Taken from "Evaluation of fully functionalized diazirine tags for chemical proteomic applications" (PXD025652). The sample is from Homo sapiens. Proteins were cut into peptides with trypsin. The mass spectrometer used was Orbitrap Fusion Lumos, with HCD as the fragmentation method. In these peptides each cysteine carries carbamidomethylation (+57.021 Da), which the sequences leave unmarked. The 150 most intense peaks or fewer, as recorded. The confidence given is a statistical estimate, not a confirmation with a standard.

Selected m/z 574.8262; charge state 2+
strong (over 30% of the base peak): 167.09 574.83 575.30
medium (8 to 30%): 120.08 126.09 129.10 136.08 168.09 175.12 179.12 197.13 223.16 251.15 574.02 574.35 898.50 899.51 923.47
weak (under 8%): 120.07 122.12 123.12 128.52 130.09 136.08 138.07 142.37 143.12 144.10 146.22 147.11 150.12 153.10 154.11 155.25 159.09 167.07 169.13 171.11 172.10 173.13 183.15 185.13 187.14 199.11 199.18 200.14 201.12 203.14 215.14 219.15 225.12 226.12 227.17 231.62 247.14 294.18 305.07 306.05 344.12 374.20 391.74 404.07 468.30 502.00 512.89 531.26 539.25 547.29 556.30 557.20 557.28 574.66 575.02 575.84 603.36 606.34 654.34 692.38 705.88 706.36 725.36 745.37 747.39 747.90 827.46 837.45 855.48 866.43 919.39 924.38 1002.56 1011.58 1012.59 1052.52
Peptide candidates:
1. HIASFLSVFK, 99%
Mods: none; Calculated mass: 1147.6390 Da; Precursor error: -1.0 ppm; Matched intensity: 27%; Precursor neutral mass: 1147.638 Da
Ion assignments:
m/z 120.08: imm F
m/z 129.10: y1-18
m/z 130.09: y1-17
m/z 147.11: y1
m/z 223.16: a2
m/z 251.15: b2
m/z 294.18: y2
m/z 556.30: b5
m/z 574.83: prec^2
m/z 827.46: y7
m/z 837.45: b8-18
m/z 855.48: b8
m/z 898.50: y8
m/z 899.51: y8+i
m/z 1002.56: b9
m/z 1011.58: y9